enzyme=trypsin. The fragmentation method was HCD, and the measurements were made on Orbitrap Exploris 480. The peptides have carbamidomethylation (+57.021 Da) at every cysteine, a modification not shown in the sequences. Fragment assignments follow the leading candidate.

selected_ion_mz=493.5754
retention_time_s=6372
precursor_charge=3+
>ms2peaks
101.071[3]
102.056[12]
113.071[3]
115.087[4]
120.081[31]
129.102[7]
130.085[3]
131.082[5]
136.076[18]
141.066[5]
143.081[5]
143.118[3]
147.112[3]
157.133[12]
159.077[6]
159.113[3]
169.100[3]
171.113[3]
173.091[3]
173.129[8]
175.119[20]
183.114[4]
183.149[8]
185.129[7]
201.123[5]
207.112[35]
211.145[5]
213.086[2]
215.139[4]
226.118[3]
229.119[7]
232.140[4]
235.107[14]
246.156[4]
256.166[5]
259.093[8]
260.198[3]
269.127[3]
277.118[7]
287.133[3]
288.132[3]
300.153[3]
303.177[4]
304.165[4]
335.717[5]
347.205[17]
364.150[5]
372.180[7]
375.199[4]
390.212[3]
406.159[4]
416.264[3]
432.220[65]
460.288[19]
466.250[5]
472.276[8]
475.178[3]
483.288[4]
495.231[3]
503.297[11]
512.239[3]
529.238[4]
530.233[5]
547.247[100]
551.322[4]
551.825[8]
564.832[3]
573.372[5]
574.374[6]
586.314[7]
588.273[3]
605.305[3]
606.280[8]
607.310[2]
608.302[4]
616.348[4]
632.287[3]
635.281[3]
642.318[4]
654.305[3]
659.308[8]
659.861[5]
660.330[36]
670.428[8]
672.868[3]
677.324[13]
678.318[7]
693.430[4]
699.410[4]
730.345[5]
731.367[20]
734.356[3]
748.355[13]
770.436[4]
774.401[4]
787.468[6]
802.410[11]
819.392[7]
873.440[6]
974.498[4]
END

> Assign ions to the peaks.
175.12: y(1), 304.17: y(2), 375.20: y(3), 432.22: y(4), 547.25: y(5), 660.33: y(6), 731.37: y(7), 802.41: y(8), 873.44: y(9), 235.11: b(2), 364.15: b(3), 606.28: b(5), 677.32: b(6), 748.36: b(7), 819.39: b(8), 287.13: y(2)-NH3, 529.24: y(5)-H2O, 642.32: y(6)-H2O, 475.18: b(4)-H2O, 588.27: b(5)-H2O, 659.31: b(6)-H2O, 730.35: b(7)-H2O, 207.11: a(2), 115.09: int(AA-CO), 143.08: int(AA), 157.13: int(LA-CO), 185.13: int(LA), 201.12: int(ID-CO), 229.12: int(ID), 256.17: int(LAA), 259.09: int(EE), 277.12: int(FE), 300.15: int(AID), 372.18: int(EEL), 406.16: int(FEE), 102.06: immonium E, 120.08: immonium F

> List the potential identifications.
- SFEELAAAIDGAER [near certain]

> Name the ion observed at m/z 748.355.
That's b(7) at m/z 748.355, in other words the first 7 residues (SFEELAA), charge 1+.

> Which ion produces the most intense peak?
m/z 547.247 represents y(5), namely the last 5 residues (DGAER), charge 1+.

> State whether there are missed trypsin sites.
No site was missed.

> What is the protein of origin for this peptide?
DUF2497 domain-containing protein (RL2034, Q1MHN7, Rhizobium johnstonii), residues 236 to 249 (not unique: other genes encoding it, 18).